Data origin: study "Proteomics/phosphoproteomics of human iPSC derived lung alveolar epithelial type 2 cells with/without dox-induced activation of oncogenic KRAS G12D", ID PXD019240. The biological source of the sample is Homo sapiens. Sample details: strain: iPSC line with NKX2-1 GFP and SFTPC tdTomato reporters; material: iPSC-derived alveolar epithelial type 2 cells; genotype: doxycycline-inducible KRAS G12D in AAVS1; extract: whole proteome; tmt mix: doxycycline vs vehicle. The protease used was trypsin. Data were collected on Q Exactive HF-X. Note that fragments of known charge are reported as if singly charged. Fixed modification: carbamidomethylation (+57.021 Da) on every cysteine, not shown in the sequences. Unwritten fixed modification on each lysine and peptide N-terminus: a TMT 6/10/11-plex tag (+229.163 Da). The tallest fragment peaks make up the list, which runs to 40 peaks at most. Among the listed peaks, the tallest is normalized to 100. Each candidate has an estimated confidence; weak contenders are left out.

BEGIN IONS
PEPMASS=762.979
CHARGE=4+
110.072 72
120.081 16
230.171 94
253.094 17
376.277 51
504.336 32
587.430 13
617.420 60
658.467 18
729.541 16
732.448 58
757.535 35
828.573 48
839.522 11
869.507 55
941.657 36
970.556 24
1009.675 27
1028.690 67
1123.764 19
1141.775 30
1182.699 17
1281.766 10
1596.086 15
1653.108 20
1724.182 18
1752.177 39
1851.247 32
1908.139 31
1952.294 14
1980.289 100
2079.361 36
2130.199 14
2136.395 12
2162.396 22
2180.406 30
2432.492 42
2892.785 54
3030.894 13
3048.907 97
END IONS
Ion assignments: {"y1 +K": 376.277, "y2 +Q": 504.336, "y3 +L": 617.420, "y4 +D": 732.448, "y5 +H": 869.507, "y6 +T": 970.556, "y13": 1908.139, "b1 +K": 587.430, "b2 +A": 658.467, "b3 +V": 757.535, "b4 +A": 828.573, "b5 +I": 941.657, "b6 +S": 1028.690, "b7 +L": 1141.775, "b9 +PK": 1596.086, "b10 +G": 1653.108, "b11 +V": 1752.177, "b12 +V": 1851.247, "b13 +E": 1980.289, "b14 +V": 2079.361, "b15 +T": 2180.406, "b17 +HD": 2432.492, "b7-H2O": 1123.764, "b15-H2O": 2162.396, "a3": 729.541, "a11": 1724.182, "a13": 1952.294, "parent": 3048.907, "internal HD": 253.094, "internal PKGVVE": 839.522, "imm(H)": 110.072, "tag ion": 230.171}
Peptide matches:
1) KAVAISLPKGVVEVTHDLQK [firm, 99%]
Calculated monoisotopic mass: 3047.8882 Da; Matched intensity: 88%; Bonds covered: 18 of 19; Taxon: Homo sapiens; Residues whose order the peaks leave open: P8-K9